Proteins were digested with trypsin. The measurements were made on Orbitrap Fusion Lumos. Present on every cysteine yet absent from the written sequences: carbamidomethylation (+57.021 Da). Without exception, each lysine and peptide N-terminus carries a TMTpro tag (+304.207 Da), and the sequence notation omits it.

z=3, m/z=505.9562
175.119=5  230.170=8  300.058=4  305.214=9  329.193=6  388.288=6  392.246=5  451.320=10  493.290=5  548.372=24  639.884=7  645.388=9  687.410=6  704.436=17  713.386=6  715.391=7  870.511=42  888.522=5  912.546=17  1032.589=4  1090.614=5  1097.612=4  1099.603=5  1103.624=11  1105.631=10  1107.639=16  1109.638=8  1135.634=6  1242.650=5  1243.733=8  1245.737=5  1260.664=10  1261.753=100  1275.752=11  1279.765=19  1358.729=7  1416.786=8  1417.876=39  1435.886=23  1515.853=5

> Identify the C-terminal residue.
K, that is, lysine.

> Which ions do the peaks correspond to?
451.320 y1, 548.372 y2, 392.246 b1, 704.436 b4, 687.410 b4-NH3, 870.511 b6-H3PO4, 1515.853 precursor, 305.214 cleaved tag

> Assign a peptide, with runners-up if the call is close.
SVGRPS[+79.9663]PK
Estimated confidence: high
Runners-up: -